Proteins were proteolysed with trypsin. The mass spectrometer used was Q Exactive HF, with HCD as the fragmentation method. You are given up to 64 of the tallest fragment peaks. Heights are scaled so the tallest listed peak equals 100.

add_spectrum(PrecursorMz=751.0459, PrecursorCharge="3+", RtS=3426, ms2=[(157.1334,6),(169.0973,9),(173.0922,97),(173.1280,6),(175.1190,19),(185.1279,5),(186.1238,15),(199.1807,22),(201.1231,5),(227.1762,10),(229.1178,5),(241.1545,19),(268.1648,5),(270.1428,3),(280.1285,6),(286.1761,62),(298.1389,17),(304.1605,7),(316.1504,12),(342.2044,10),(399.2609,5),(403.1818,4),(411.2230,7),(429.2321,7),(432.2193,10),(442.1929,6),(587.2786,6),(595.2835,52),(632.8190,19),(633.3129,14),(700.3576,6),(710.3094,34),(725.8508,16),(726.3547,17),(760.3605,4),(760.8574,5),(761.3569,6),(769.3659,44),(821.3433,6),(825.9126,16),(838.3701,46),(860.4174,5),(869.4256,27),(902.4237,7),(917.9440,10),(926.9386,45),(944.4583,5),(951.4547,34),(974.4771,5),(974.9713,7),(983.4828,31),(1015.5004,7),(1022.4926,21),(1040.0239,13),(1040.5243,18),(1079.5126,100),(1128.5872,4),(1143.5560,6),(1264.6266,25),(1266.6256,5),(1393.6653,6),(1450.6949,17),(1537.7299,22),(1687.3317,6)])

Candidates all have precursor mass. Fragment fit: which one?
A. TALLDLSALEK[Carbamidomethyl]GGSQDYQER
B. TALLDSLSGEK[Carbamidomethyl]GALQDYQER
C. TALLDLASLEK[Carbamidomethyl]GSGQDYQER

Best fit: B
Tally of matched b and y ions: 16 for A, 24 for B and 14 for C.

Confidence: 90%
Marked peaks: y9 = 1079.5126; b2 = 173.0922; b3 = 286.1761; y4 = 595.2835; y6 = 838.3701; y16(2+) = 926.9386; y13(2+) = 769.3659; y7 = 951.4547; y5 = 710.3094; y17(2+) = 983.4828; y15(2+) = 869.4256; y10 = 1264.6266; y13 = 1537.7299; internal LL-28 = 199.1807; y8 = 1022.4926; y10(2+) = 632.8190; y1 = 175.1190; y18(2+) iso1 = 1040.5243; y12 = 1450.6949; internal LDS-18 = 298.1389; y12(2+) iso1 = 726.3547; y12(2+) = 725.8508; y14(2+) = 825.9126; y18(2+) = 1040.0239; internal LDS = 316.1504; internal LL = 227.1762; internal LLD = 342.2044; y3 = 432.2193; y2 = 304.1605; internal LLDS = 429.2321; y17-17(2+) = 974.9713; y6-17 = 821.3433; y13-17(2+) iso1 = 761.3569; y11 = 1393.6653; internal SL-28 = 173.1280; internal AL-28 = 157.1334; b3-18 = 268.1648; b4 = 399.2609; internal SL = 201.1231; internal LD = 229.1178; y13-17(2+) = 760.8574; internal AL = 185.1279; y15-18(2+) = 860.4174; internal DSLS = 403.1818; y13-18(2+) = 760.3605